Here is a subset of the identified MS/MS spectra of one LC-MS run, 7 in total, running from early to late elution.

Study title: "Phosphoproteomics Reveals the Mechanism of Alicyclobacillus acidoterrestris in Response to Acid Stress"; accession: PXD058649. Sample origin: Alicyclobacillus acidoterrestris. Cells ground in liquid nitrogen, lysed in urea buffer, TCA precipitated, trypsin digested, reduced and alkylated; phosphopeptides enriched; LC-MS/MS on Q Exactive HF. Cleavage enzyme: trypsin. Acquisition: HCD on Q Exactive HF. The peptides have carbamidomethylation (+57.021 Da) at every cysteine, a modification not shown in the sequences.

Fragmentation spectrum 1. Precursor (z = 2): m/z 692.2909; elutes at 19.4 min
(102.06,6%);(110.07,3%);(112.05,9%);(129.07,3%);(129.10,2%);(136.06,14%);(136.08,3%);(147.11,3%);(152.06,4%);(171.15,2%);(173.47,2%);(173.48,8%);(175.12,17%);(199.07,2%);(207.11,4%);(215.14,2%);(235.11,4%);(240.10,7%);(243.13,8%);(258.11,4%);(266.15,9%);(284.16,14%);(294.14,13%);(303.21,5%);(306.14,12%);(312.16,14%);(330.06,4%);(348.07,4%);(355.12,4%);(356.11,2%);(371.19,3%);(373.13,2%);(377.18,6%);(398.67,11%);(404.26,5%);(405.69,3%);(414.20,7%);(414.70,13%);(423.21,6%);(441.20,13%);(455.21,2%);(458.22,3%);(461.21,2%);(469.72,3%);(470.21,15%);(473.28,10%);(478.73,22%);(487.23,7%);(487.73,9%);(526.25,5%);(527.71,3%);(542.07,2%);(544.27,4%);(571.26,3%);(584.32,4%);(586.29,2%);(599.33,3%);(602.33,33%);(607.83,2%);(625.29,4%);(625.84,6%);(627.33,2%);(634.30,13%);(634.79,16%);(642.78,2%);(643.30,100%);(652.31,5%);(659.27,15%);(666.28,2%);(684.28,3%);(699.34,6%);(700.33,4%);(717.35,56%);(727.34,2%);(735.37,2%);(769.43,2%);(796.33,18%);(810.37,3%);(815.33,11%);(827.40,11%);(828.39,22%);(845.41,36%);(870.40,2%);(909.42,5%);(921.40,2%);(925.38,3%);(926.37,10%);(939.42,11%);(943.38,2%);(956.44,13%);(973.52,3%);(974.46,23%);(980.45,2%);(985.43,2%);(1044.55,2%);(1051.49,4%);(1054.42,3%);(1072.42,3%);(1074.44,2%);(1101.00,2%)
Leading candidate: (pyro)-QSIEQDES(ph)TKR (secure)
Formula: C52H87N16O26P
Backbone bonds with an ion: 9 of 10
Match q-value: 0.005
Order taken from the database: Q1-S2
Identified fragments:
y1	175.12
y2	303.21
y3	404.26
y4	571.26
y6	815.33
y7	943.38
y8	1072.42
b2	199.07
b3	312.16
b4	441.20
b6	684.28
y4-H3PO4	473.28
y5-H3PO4	602.33
y6-H3PO4	717.35
y7-H3PO4	845.41
y7-H2O	925.38
y7-NH3	926.37
y7-H3PO4(2+)	423.21
y8-H3PO4	974.46
y8-H2O	1054.42
y8-H3PO4(2+)	487.73
y8-H2O(2+)	527.71
y9-H3PO4(2+)	544.27
b3-H2O	294.14
b6-H2O	666.28
a3	284.16
precursor-H3PO4(2+)	643.30
internal IE-CO	215.14
internal EQ-H2O	240.10
internal IE	243.13
internal EQ	258.11
internal EQD-H2O	355.12
internal IEQ	371.19
internal EQD	373.13
internal SIEQ	458.22
imm. E	102.06

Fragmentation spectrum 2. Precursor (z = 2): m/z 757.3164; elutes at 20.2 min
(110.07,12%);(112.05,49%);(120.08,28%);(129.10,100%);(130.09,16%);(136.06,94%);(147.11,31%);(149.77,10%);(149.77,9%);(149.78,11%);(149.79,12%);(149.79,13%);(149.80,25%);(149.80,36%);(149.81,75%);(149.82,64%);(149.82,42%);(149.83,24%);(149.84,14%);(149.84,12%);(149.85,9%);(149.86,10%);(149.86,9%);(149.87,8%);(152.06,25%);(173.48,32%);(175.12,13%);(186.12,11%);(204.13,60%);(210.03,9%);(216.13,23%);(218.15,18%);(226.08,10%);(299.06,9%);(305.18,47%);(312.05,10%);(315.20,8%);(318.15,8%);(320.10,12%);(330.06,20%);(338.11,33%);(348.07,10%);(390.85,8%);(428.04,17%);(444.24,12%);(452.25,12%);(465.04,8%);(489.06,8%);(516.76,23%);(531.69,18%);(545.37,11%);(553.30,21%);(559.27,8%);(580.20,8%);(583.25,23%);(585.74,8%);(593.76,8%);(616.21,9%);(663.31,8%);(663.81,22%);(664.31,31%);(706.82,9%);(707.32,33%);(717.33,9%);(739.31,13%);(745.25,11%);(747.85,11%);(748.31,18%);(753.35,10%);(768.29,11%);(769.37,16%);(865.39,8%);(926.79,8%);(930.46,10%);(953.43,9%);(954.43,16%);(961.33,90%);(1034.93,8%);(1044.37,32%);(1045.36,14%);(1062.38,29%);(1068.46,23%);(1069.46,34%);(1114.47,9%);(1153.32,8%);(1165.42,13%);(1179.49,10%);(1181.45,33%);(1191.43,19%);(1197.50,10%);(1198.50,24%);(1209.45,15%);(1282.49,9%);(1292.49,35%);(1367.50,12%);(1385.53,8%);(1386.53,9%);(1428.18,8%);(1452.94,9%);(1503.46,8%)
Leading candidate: Y(ph)RSEETDTFTGK (secure)
Formula: C61H93N16O27P
Backbone bonds with an ion: 7 of 11
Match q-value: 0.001
Order taken from the database: Y1-E4, T6-D7
Identified fragments:
y1	147.11
y2	204.13
y3	305.18
y4	452.25
y5	553.30
y7	769.37
b4	616.21
b5	745.25
b7	961.33
b8	1062.38
b8(2+)	531.69
b9	1209.45
b11	1367.50
y1-H2O	129.10
y1-NH3	130.09
y2-H2O	186.12
b8-H2O	1044.37
b9-H2O	1191.43
b10-H2O	1292.49
a9	1181.45
precursor-H2O(2+)	748.31
imm. F	120.08

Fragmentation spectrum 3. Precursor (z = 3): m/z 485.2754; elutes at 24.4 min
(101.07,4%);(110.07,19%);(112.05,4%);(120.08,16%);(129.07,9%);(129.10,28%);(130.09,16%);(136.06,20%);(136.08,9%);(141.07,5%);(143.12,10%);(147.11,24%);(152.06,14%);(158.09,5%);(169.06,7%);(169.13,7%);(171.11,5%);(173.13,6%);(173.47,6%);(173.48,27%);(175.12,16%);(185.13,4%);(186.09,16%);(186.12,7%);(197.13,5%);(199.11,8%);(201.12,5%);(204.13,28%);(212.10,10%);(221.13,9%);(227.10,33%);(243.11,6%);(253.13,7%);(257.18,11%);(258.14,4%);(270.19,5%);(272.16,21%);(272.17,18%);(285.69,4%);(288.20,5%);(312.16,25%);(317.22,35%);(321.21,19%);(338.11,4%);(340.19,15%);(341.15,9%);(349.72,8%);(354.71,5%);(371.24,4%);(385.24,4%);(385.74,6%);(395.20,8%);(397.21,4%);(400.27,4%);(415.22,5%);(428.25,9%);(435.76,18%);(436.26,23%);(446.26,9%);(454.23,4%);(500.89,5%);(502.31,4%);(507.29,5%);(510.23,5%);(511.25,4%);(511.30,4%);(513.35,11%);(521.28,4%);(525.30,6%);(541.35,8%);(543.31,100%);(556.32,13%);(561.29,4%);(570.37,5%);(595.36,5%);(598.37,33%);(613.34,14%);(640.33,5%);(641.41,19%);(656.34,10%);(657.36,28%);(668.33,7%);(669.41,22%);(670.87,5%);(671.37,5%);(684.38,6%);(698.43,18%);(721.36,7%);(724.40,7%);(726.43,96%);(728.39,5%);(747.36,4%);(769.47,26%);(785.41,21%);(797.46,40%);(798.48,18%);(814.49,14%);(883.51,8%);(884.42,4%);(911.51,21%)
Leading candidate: LTRGLGAGANPEIGK (secure)
Formula: C62H108N20O20
Backbone bonds with an ion: 12 of 14
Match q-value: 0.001
Order taken from the database: T2-R3, G4-L5
Identified fragments:
y1	147.11
y2	204.13
y3	317.22
y4	446.26
y5	543.31
y5(2+)	272.16
y6	657.36
y7	728.39
y8	785.41
y14(2+)	670.87
b3	371.24
b3(2+)	186.12
b5	541.35
b6	598.37
b7	669.41
b8	726.43
b9	797.46
b10	911.51
y1-H2O	129.10
y1-NH3	130.09
y4-H2O	428.25
y5-H2O	525.30
y6-NH3	640.33
b2-H2O	197.13
b8-H2O(2+)	354.71
a5	513.35
a6	570.37
a7	641.41
a8	698.43
a9	769.47
a10	883.51
internal GA-CO	101.07
internal GA	129.07
internal GL-CO	143.12
internal AN-CO	158.09
internal GL	171.11
internal AN	186.09
internal PE-CO	199.11
internal NP	212.10
internal PE	227.10
internal GAN	243.11
internal PEI	340.19
internal NPE	341.15
internal PEIG	397.21
internal NPEI	454.23
y14(2+) M+1	671.37

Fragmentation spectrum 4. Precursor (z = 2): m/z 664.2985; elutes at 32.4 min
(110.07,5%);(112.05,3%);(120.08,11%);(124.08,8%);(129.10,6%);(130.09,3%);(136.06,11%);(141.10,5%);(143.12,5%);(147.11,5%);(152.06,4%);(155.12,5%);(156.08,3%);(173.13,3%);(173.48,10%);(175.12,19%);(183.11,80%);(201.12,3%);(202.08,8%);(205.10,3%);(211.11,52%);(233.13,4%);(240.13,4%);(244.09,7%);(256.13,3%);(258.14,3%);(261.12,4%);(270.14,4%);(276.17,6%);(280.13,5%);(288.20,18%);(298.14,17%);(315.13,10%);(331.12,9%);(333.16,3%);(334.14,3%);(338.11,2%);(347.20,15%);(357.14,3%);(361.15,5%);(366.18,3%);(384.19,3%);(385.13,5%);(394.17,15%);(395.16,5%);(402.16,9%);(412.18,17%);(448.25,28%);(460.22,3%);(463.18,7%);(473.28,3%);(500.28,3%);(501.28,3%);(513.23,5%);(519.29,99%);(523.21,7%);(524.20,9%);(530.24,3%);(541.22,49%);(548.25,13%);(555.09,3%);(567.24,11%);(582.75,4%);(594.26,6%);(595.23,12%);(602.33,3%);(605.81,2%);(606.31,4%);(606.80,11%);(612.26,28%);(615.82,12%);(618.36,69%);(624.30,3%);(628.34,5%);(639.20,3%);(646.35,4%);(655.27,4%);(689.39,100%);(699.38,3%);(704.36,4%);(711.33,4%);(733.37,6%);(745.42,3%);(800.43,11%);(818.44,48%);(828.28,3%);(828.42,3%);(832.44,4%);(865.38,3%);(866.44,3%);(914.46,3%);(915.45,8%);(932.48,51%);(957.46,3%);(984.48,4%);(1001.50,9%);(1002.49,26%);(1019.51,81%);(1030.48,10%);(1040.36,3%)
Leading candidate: (ac)-S(ph)VSNEAVATATR (secure)
Formula: C50H87N16O24P
Backbone bonds with an ion: 10 of 11
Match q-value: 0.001
Order taken from the database: S1-V2
Identified fragments:
y1	175.12
y2	276.17
y3	347.20
y4	448.25
y5	519.29
y6	618.36
y7	689.39
y8	818.44
y9	932.48
y10	1019.51
b5	639.20
y5-H2O	501.28
y8-H2O	800.43
y9-NH3	915.45
y10-H2O	1001.50
y10-NH3	1002.49
b2-H3PO4	211.11
b3-H3PO4	298.14
b4-H3PO4	412.18
b5-H3PO4	541.22
b6-H3PO4	612.26
b7-H3PO4	711.33
internal SN	202.08
internal NE	244.09
internal NEA	315.13
internal SNE	331.12
internal SNEA	402.16

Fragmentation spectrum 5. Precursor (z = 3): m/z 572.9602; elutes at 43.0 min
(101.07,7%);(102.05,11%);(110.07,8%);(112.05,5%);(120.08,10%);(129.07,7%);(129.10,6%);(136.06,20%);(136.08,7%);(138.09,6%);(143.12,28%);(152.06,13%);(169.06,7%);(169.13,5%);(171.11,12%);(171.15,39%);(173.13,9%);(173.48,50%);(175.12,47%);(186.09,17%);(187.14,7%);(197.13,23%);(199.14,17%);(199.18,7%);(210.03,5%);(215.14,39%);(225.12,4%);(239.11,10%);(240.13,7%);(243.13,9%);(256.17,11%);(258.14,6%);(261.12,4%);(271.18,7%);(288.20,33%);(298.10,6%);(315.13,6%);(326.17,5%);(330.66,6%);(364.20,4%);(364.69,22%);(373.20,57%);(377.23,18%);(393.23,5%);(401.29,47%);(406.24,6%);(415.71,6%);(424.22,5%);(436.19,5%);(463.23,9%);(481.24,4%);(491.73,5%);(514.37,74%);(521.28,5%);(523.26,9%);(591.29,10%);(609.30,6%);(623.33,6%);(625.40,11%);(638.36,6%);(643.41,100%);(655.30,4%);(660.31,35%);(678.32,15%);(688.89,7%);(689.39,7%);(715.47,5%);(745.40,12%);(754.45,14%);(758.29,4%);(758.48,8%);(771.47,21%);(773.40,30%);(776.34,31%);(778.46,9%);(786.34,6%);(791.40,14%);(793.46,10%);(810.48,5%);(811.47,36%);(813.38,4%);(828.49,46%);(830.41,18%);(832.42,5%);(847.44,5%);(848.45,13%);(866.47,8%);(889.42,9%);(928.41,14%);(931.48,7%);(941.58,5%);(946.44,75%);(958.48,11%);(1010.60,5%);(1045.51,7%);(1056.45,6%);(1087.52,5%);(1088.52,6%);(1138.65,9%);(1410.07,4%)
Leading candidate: EITHQS(ph)IGQELLIR (secure)
Formula: C71H122N21O26P
Backbone bonds with an ion: 11 of 13
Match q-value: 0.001
Order taken from the database: E1-I2, T3-H4
Identified fragments:
y1	175.12
y2	288.20
y3	401.29
y4	514.37
y5	643.41
y6	771.47
y7	828.49
y8	941.58
b2	243.13
b4	481.24
b5	609.30
y2-NH3	271.18
y5-H2O	625.40
y6-NH3	754.45
y6-H2O(2+)	377.23
y7-H2O	810.48
y7-NH3	811.47
y7-NH3(2+)	406.24
y9-H3PO4	1010.60
y10-H3PO4	1138.65
y11-H3PO4(2+)	638.36
y12-H3PO4(2+)	688.89
b2-H2O	225.12
b3-H2O	326.17
b4-H2O	463.23
b5-H2O	591.29
b6-H3PO4	678.32
b6-H2O	758.29
b7-H3PO4	791.40
b7-H2O(2+)	436.19
b9-H2O	1056.45
a1	102.05
a2	215.14
internal IG-CO	143.12
internal IG	171.11
internal GQ	186.09
internal TH	239.11
internal GQE	315.13
imm. Q	101.07
imm. H	110.07
y12-H3PO4(2+) M+1	689.39

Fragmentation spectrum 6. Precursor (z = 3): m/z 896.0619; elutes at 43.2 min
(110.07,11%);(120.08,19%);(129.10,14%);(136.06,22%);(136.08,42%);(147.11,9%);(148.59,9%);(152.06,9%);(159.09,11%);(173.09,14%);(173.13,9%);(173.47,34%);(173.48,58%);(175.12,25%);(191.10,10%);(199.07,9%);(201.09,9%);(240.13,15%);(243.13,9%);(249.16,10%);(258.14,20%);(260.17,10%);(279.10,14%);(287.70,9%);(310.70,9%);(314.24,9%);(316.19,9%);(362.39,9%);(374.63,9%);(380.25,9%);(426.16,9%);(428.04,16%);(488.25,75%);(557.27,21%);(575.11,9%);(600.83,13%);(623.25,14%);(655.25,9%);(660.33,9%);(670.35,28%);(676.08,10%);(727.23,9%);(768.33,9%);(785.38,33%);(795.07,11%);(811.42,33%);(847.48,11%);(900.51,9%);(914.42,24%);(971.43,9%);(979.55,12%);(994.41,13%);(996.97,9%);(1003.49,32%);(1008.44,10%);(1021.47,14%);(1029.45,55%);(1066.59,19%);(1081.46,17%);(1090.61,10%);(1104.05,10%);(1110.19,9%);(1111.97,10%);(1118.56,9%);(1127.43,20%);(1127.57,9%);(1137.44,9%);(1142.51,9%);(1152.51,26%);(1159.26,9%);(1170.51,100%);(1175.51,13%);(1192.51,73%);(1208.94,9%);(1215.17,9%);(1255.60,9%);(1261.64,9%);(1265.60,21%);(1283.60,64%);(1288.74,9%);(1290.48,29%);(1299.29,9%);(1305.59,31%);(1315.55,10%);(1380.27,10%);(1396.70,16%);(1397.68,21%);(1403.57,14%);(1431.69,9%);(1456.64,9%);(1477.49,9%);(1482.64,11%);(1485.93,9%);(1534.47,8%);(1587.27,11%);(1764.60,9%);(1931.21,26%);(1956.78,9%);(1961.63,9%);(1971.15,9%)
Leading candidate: EATFVADHGGGGAIIYDEDLS(ph)PSER (probable)
Formula: C112H169N30O45P
Backbone bonds with an ion: 9 of 24
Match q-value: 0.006
Order taken from the database: E1-A2, T3-A13, D17-D19, P22-E24
Identified fragments:
y1	175.12
y4	488.25
y5	655.25
y6	768.33
y9	1127.43
y10	1290.48
y11	1403.57
b2	201.09
b13	1170.51
b14	1283.60
b15	1396.70
y5-H3PO4	557.27
y6-H3PO4	670.35
y7-H3PO4	785.38
y8-H3PO4	914.42
y9-H3PO4	1029.45
y10-H3PO4	1192.51
y11-H3PO4	1305.59
b12-H2O	1081.46
b13-H2O	1152.51
b14-H2O	1265.60
a2	173.09
a14	1255.60
internal YD	279.10
imm. H	110.07
imm. F	120.08
imm. Y	136.08

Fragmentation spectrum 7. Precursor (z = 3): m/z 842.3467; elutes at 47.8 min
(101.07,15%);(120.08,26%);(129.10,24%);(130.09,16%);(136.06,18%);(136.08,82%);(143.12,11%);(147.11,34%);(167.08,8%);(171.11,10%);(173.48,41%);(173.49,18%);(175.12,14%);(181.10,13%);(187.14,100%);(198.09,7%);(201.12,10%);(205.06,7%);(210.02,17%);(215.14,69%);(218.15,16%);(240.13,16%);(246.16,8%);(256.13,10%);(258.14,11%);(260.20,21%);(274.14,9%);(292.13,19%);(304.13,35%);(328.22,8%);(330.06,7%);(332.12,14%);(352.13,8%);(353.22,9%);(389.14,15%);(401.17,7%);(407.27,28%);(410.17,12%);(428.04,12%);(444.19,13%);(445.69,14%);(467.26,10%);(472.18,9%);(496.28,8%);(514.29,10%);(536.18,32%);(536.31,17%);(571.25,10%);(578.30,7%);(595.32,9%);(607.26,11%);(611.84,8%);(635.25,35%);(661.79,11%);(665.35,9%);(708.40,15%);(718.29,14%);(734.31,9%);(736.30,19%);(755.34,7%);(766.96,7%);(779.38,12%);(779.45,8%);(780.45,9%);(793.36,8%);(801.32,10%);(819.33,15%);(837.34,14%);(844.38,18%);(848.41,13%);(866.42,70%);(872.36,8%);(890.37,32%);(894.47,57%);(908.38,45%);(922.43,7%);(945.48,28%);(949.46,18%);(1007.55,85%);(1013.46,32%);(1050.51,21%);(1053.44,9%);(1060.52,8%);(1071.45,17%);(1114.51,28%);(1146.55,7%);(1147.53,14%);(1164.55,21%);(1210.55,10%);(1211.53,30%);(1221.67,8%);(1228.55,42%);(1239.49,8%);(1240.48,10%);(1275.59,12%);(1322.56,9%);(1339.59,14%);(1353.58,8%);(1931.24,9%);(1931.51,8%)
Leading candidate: DS(ph)FGM(ox)VTTAYQNTM(ox)SNEEFLK (probable)
Formula: C104H158N25O42PS2
Backbone bonds with an ion: 9 of 20
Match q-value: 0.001
Order taken from the database: D1-Q11, S15-N16
Identified fragments:
y1	147.11
y2	260.20
y3	407.27
y4	536.31
y5	665.35
y7	866.42
y8	1013.46
y9	1114.51
y10	1228.55
y1-H2O	129.10
y1-NH3	130.09
y7-H2O	848.41
y8-CH4SO	949.46
y9-CH4SO	1050.51
y10-CH4SO	1164.55
y10-H2O	1210.55
y10-NH3	1211.53
y11-NH3	1339.59
b3-H3PO4	332.12
b4-H3PO4	389.14
b5-H3PO4	536.18
b6-H3PO4	635.25
b7-H3PO4	736.30
b8-H3PO4	837.34
b9-H3PO4	908.38
b10-H3PO4	1071.45
internal TTA-H2O	256.13
internal TTA	274.14
internal FGM(ox)	352.13
imm. Q	101.07
imm. F	120.08
imm. Y	136.08